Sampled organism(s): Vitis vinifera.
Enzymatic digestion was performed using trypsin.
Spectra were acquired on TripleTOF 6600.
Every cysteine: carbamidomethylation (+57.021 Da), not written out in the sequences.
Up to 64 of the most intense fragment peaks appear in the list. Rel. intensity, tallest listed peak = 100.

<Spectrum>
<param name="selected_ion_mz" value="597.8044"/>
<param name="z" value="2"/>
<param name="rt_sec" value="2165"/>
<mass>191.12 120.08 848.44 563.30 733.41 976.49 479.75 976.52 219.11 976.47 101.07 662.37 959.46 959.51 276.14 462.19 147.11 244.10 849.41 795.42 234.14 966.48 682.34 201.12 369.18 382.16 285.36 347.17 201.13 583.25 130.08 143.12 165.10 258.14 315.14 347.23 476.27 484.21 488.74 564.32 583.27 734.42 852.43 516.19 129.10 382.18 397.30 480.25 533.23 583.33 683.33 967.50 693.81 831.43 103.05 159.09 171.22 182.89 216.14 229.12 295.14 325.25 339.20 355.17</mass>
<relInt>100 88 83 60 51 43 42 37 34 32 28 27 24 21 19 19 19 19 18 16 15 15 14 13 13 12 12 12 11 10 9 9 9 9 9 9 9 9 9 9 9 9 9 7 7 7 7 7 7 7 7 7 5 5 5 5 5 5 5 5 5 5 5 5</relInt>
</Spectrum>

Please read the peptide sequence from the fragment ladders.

The 2+ precursor at m/z 597.8044 corresponds to a neutral mass of 1193.594 Da.

y ladder, read from the C-terminal end, beginning with water plus a proton (19.018):
y1 147.11: +128.09 = K
y2 234.14: +87.03 = S
y3 347.23: +113.09 = L/I
y4 476.27: +129.04 = E
y5 563.30: +87.03 = S
y6 662.37: +99.07 = V
y7 733.41: +71.04 = A
y8 848.44: +115.03 = D
y9 976.49: +128.05 = Q
From the last y ion up to MH+: 218.11 = a gap, perhaps A + F

Starting from a proton (1.007), the b series reads from the N-terminus:
b2 219.11: +218.10 = a gap, perhaps A + F
b3 347.17: +128.06 = Q
b4 462.19: +115.02 = D
b5 533.23: +71.04 = A

From these steps alone: <218.10>QDAVSELSK. L is written for L/I.

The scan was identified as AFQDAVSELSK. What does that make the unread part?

AF weighs 218.106, for the gap of 218.10.
Calculated mass 1193.593 Da; observed 1193.594 Da.

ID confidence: 99%
Peak labels: 191.12 = a(2); 120.08 = F immonium; 848.44 = y(8); 563.30 = y(5); 733.41 = y(7); 976.49 = y(9); 479.75 = y(9)-18^2; 219.11 = b(2); 101.07 = Q immonium; 662.37 = y(6); 959.46 = y(9)-17; 276.14 = internal-FQ; 462.19 = b(4); 147.11 = y(1); 244.10 = internal-QD; 234.14 = y(2); 201.12 = internal-LS; 347.17 = b(3); 130.08 = y(1)-17; 258.14 = internal-AVS; 347.23 = y(3); 476.27 = y(4); 488.74 = y(9)^2; 734.42 = y(7) iso1; 129.10 = y(1)-18; 480.25 = y(9)-17^2; 533.23 = b(5); 216.14 = y(2)-18